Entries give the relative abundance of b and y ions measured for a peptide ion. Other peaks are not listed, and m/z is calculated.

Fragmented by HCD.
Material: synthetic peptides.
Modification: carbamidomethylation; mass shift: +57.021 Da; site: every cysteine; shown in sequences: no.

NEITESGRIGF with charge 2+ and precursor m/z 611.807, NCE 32
166.086 [4] = y_1;
223.108 [3] = y_2;
244.093 [52] = b_2;
357.177 [18] = b_3;
458.225 [2] = b_4;
492.293 [1] = y_4;
549.314 [12] = y_5;
636.346 [32] = y_6;
765.389 [27] = y_7;
866.437 [100] = y_8;
887.422 [2] = b_8;
979.521 [42] = y_9

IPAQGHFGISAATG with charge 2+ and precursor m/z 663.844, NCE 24
177.087 [57] = y_2;
211.144 [15] = b_2;
248.124 [16] = y_3;
282.181 [6] = b_3;
319.161 [4] = y_4;
404.709 [9] = b_8++;
406.193 [11] = y_5;
410.240 [5] = b_4;
461.251 [17] = b_9++;
504.767 [22] = b_10++;
523.257 [2] = y_11++;
540.285 [63] = b_11++;
575.804 [100] = b_12++;
576.299 [88] = y_7;
604.320 [19] = b_6;
607.302 [36] = y_13++;
626.328 [48] = b_13++;
751.389 [7] = b_7;
808.410 [13] = b_8;
917.448 [5] = y_10;
921.494 [20] = b_9;
1008.526 [8] = b_10;
1045.506 [3] = y_11;
1079.563 [9] = b_11;
1116.543 [6] = y_12;
1150.600 [20] = b_12;
1213.596 [5] = y_13

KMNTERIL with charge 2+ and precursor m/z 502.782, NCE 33
132.102 [2] = y_1;
245.186 [1] = y_2;
260.143 [5] = b_2;
374.186 [2] = b_3;
380.692 [8] = b_6++;
401.287 [7] = y_3;
437.234 [2] = b_7++;
530.330 [7] = y_4;
631.377 [18] = y_5;
745.420 [91] = y_6;
760.377 [1] = b_6;
876.461 [100] = y_7

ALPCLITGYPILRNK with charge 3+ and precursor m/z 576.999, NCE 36
147.113 [3] = y_1;
185.128 [12] = b_2;
261.156 [3] = y_2;
370.742 [43] = y_6++;
417.257 [7] = y_3;
452.274 [2] = y_7++;
530.341 [39] = y_4;
643.425 [26] = y_5;
724.408 [5] = y_12++;
740.478 [100] = y_6;
772.935 [5] = y_13++;
903.541 [7] = y_7;
960.562 [24] = y_8;
1061.610 [43] = y_9;
1174.694 [15] = y_10;
1287.778 [11] = y_11

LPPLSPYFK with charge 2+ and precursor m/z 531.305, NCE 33
147.113 [7] = y_1;
211.144 [17] = b_2;
294.181 [10] = y_2;
308.197 [2] = b_3;
426.237 [24] = y_7++;
457.245 [2] = y_3;
474.763 [79] = y_8++;
554.297 [32] = y_4;
641.329 [21] = y_5;
754.413 [10] = y_6;
851.466 [100] = y_7;
948.519 [7] = y_8

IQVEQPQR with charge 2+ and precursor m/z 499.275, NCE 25
175.119 [3] = y_1;
242.150 [65] = b_2;
341.218 [11] = b_3;
378.704 [2] = y_6++;
400.230 [20] = y_3;
442.733 [13] = y_7++;
470.261 [3] = b_4;
528.289 [12] = y_4;
598.320 [3] = b_5;
657.331 [33] = y_5;
756.400 [100] = y_6;
884.458 [6] = y_7

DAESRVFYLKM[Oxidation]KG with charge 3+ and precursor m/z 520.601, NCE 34
187.071 [57] = b_2;
204.134 [25] = y_2;
240.136 [5] = y_4++;
280.127 [9] = b_5++;
296.678 [10] = y_5++;
316.114 [7] = b_3;
329.661 [4] = b_6++;
351.170 [38] = y_3;
378.210 [10] = y_6++;
403.196 [2] = b_7++;
451.744 [3] = y_7++;
479.265 [39] = y_4;
484.727 [3] = b_8++;
501.278 [4] = y_8++;
559.247 [23] = b_5;
579.329 [5] = y_9++;
592.349 [30] = y_5;
622.845 [59] = y_10++;
658.315 [37] = b_6;
687.366 [100] = y_11++;
722.884 [16] = y_12++;
755.412 [17] = y_6;
805.384 [31] = b_7;
902.480 [3] = y_7;
968.447 [16] = b_8;
1081.531 [4] = b_9;
1209.626 [1] = b_10

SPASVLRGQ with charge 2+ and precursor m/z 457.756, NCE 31
147.076 [2] = y_1;
185.092 [38] = b_2;
204.098 [2] = y_2;
256.129 [21] = b_3;
286.679 [1] = y_5++;
343.161 [6] = b_4;
360.199 [8] = y_3;
414.240 [40] = y_8++;
442.230 [1] = b_5;
473.283 [34] = y_4;
555.314 [1] = b_6;
572.352 [29] = y_5;
659.383 [97] = y_6;
711.415 [1] = b_7;
730.421 [100] = y_7;
827.473 [4] = y_8

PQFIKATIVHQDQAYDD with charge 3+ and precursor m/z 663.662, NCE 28
134.045 [41] = y_1;
226.119 [24] = b_2;
249.072 [70] = y_2;
373.187 [14] = b_3;
412.135 [12] = y_3;
486.271 [9] = b_4;
568.335 [2] = b_10++;
632.364 [5] = b_11++;
689.878 [20] = b_12++;
753.907 [43] = b_13++;
789.425 [100] = b_14++;
870.957 [26] = b_15++;
928.471 [13] = b_16++;
998.603 [6] = b_9;
1135.662 [3] = b_10

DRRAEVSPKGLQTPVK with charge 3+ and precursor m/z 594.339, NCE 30
147.113 [100] = y_1;
246.181 [17] = y_2;
314.662 [19] = b_5++;
343.234 [71] = y_3;
407.712 [25] = b_7++;
444.282 [10] = y_4;
484.300 [10] = y_9++;
520.286 [24] = b_9++;
548.797 [7] = b_10++;
577.351 [5] = y_11++;
605.339 [6] = b_11++;
669.368 [39] = b_12++;
719.892 [54] = b_13++;
742.446 [8] = y_7;
768.418 [8] = b_14++;
817.952 [52] = b_15++;
967.594 [11] = y_9

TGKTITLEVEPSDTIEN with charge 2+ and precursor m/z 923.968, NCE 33
133.061 [16] = y_1;
262.103 [24] = y_2;
287.171 [19] = b_3;
375.187 [8] = y_3;
388.219 [30] = b_4;
472.277 [6] = b_9++;
501.303 [49] = b_5;
536.798 [6] = b_10++;
585.324 [5] = b_11++;
602.351 [35] = b_6;
686.354 [6] = b_13++;
715.435 [43] = b_7;
736.878 [10] = b_14++;
775.347 [59] = y_7;
844.477 [48] = b_8;
904.389 [10] = y_8;
943.546 [49] = b_9;
1072.589 [100] = b_10;
1256.673 [6] = b_12;
1371.700 [15] = b_13;
1472.748 [14] = b_14;
1585.832 [5] = b_15

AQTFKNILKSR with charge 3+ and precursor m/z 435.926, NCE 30
175.119 [7] = y_1;
195.627 [2] = y_3++;
200.103 [34] = b_2;
252.169 [3] = y_4++;
262.151 [16] = y_2;
301.151 [4] = b_3;
308.711 [2] = y_5++;
365.732 [9] = y_6++;
390.246 [51] = y_3;
429.780 [35] = y_7++;
503.330 [67] = y_4;
553.838 [100] = y_9++;
616.414 [15] = y_5;
617.867 [5] = y_10++;
690.357 [9] = b_6;
730.457 [36] = y_6;
803.441 [7] = b_7;
858.552 [14] = y_7